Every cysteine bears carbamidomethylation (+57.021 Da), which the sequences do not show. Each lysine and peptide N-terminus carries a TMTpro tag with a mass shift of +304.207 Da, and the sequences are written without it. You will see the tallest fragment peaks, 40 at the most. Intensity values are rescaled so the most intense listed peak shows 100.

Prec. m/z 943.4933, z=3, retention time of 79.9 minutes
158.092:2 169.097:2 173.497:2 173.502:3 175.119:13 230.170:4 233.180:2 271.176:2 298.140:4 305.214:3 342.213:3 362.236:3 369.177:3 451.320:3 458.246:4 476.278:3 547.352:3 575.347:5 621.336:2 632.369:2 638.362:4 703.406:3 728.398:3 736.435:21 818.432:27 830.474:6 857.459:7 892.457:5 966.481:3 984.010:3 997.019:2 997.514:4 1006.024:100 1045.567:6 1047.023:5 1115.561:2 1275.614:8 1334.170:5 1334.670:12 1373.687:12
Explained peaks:
y1	175.119
y6	736.435
y9	1045.567
y12	1373.687
y15^2+	857.459
y18^2+	1006.024
b1	362.236
b3	476.278
b4	575.347
b5	632.369
b6	703.406
b7	818.432
b10	1115.561
b13^2+	728.398
b16^2+	892.457
b19^2+	1047.023
y1-NH3	158.092
y2-NH3	271.176
y3-NH3	342.213
y18-H2O^2+	997.019
y18-NH3^2+	997.514
a4	547.352
PA internal	169.097
PAE internal	298.140
PAEA internal	369.177
PAEALR internal	638.362
intact tag	305.214
Top hit: GGGVGADPAEALRPACPPDYTLALR
Est. probability: 90%
Could also be: nothing close
PTMs: only the fixed ones; Elemental formula: C117[13C]7H199N33[15N]2O38S; Error: -1.1 ppm; Matched intensity: 81%; Protein match: Neuroligin-2 (Nlgn2, Q62888); Protein's organism: Rattus norvegicus

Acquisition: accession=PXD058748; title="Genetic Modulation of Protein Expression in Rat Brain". Organism(s): Rattus norvegicus. Brain proteomes of two parental rat strains and 29 HXB/BXH recombinant inbred strains were profiled by TMT-based proteomics to map genetic regulation of protein expression. Runs are fractions of pooled TMT-labelled samples, so individual strains are mixed within each run. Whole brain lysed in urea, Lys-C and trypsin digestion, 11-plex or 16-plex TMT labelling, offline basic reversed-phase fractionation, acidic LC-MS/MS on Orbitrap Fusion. The sample: material: whole brain. Proteolysis: trypsin. Spectra were recorded on Orbitrap Fusion using HCD fragmentation.